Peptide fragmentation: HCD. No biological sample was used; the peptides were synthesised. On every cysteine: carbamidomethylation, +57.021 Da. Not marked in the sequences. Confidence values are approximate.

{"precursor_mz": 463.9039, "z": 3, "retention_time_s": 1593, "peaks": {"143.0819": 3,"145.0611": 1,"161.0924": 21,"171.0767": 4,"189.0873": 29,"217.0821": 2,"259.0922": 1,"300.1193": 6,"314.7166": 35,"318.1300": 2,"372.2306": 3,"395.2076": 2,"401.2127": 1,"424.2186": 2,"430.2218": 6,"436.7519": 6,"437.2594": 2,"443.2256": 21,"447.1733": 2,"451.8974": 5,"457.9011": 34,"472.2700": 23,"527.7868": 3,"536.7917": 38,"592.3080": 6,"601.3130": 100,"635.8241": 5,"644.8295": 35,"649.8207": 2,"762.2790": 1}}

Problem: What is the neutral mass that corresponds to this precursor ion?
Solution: The neutral mass is 1388.690 Da, from (m/z − 1.00728) × 3.

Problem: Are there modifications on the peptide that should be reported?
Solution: No, nothing to report.

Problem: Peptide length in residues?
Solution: It has 12 residues.

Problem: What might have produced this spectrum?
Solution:
  TSEEAEDLRALR (prob. 99%)

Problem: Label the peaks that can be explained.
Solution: 161.0924: a2; 171.0767: b2-H2O; 189.0873: b2; 217.0821: internal SE; 259.0922: internal EE; 300.1193: b3-H2O; 314.7166: y5++; 318.1300: b3; 372.2306: y6++; 401.2127: y10+++; 430.2218: y11+++; 436.7519: y7++; 447.1733: b4; 457.9011: prec-H2O+++; 472.2700: y8++; 527.7868: y9-H2O++; 536.7917: y9++; 592.3080: y10-H2O++; 601.3130: y10++; 635.8241: y11-H2O++; 644.8295: y11++; 762.2790: b7